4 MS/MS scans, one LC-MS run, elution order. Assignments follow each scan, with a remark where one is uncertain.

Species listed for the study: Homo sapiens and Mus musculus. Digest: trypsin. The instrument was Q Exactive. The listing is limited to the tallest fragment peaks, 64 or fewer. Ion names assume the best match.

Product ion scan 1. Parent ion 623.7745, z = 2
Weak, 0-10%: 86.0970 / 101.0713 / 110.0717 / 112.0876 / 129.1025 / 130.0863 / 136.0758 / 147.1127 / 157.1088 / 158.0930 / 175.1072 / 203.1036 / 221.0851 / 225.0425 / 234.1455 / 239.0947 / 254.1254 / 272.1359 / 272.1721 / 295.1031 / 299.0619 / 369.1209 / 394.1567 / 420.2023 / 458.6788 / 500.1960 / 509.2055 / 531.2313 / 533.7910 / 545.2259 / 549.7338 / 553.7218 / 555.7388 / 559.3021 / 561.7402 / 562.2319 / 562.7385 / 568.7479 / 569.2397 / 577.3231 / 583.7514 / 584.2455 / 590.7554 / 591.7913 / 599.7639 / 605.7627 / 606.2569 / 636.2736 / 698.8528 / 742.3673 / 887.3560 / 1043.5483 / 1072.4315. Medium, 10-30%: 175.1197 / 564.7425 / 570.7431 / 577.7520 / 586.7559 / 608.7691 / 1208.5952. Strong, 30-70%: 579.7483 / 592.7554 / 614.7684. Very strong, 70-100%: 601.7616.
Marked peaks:
- 175.1197: y1
- 420.2023: y3
- 636.2736: y5
- 458.6788: y7^2
- 509.2055: y8^2
- 1072.4315: b9
- 157.1088: y1-H2O
- 158.0930: y1-NH3
- 272.1359: y2-NH3
- 531.2313: y4-H2O
- 500.1960: y8-H2O^2
- 564.7425: y9-NH3^2
- 614.7684: precursor-H2O^2
- 86.0970: Imm-L/I
- 112.0876: Imm-R-NH3
Interpretation: TKTEISEMNR with a calcium ion in place of two protons (+37.947 Da) (unlocalised) - 0.55; else other - 0.45

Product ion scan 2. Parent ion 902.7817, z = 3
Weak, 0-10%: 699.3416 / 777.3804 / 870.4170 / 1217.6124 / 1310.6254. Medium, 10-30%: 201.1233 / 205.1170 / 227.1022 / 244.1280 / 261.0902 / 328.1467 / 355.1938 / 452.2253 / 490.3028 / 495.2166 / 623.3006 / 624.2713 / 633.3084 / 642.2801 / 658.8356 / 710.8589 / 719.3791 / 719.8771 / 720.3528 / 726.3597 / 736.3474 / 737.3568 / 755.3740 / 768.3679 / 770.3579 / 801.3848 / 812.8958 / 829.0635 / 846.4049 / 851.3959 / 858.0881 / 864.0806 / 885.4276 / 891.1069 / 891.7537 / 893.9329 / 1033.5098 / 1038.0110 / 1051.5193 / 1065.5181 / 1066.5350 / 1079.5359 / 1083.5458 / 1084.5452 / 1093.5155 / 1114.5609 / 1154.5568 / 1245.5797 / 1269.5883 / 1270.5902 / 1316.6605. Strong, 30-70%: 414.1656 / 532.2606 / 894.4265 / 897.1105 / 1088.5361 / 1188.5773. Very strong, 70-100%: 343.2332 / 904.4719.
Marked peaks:
- 205.1170: y2
- 532.2606: y5
- 633.3084: y6
- 770.3579: y7
- 1154.5568: y11
- 1269.5883: y12
- 699.3416: y13^2
- 495.2166: b4
- 642.2801: b5
- 755.3740: b6
- 1083.5458: b9
- 719.3791: b12^2
- 1079.5359: y10-H2O
- 624.2713: b5-H2O
- 737.3568: b6-H2O
- 1065.5181: b9-H2O
- 1066.5350: b9-NH3
- 710.8589: b12-NH3^2
- 768.3679: b13-NH3^2
- 201.1233: a2
- 897.1105: precursor-NH3^3
- 328.1467: internal TPE
- 355.1938: internal PEK
- 719.8771: b12^2 iso1
- 1084.5452: b9 iso1
- 1270.5902: y12 iso1
Interpretation: EVEHFLKAEPEKN[Deamidated]GEVVHTPETSV - 0.85; else other - 0.15

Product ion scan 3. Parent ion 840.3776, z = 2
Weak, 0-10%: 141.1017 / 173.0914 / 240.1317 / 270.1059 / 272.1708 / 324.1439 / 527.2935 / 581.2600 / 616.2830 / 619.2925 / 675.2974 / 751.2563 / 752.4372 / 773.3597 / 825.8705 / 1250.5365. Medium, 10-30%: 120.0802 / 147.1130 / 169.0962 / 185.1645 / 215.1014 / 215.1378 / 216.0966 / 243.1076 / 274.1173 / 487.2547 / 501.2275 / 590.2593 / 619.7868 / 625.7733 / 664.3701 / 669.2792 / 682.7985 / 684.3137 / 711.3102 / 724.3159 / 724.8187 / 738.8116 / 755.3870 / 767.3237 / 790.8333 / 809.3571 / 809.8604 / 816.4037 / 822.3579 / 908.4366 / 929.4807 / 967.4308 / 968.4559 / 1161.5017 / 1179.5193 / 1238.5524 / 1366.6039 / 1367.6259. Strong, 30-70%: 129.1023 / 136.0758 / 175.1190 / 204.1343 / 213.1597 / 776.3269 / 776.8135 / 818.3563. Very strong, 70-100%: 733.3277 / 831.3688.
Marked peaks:
- 147.1130: y1
- 204.1343: y2
- 487.2547: y5
- 616.2830: y6
- 816.4037: y8
- 929.4807: y9
- 1179.5193: y11
- 590.2593: y11^2
- 625.7733: y12^2
- 682.7985: y13^2
- 733.3277: y14^2
- 790.8333: y15^2
- 215.1014: b2
- 501.2275: b5
- 751.2563: b7
- 1250.5365: b12
- 129.1023: y1-H2O
- 1161.5017: y11-H2O
- 724.3159: y14-H2O^2
- 724.8187: y14-NH3^2
- 581.2600: b6-NH3
- 831.3688: precursor-H2O^2
Interpretation: VDTNAPDLSLEGPEGK plus a calcium ion in place of two protons (+37.947 Da), site not determined - 0.90

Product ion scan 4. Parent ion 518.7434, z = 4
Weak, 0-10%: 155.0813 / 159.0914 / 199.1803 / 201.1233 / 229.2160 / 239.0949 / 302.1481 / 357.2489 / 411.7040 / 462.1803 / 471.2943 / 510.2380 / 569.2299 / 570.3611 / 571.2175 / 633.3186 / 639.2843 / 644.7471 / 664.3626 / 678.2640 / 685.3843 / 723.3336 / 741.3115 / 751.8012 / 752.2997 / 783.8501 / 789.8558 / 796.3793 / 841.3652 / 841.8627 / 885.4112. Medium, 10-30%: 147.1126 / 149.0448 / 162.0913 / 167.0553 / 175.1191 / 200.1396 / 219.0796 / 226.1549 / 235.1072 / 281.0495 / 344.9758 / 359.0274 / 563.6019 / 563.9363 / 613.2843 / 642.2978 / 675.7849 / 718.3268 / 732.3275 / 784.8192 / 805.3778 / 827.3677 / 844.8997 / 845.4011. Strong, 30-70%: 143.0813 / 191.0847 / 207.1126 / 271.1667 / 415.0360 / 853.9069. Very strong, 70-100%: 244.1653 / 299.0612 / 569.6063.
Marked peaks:
- 147.1126: y1
- 244.1653: y2
- 357.2489: y3
- 471.2943: y4
- 570.3611: y5
- 723.3336: y6
- 411.7040: y7^2
- 639.2843: y12^2
- 805.3778: y15^2
- 853.9069: y16^2
- 569.6063: y16^3
- 613.2843: y17^3
- 642.2978: y18^3
- 235.1072: b2
- 751.8012: b14^2
- 226.1549: y2-H2O
- 796.3793: y15-H2O^2
- 844.8997: y16-H2O^2
- 845.4011: y16-NH3^2
- 207.1126: a2
- 302.1481: internal PGF
- 752.2997: b14^2 iso1
Interpretation: FSMPGFKGEGPDVDVNLPK + a calcium ion in place of two protons (+37.947 Da) (site open) - 0.90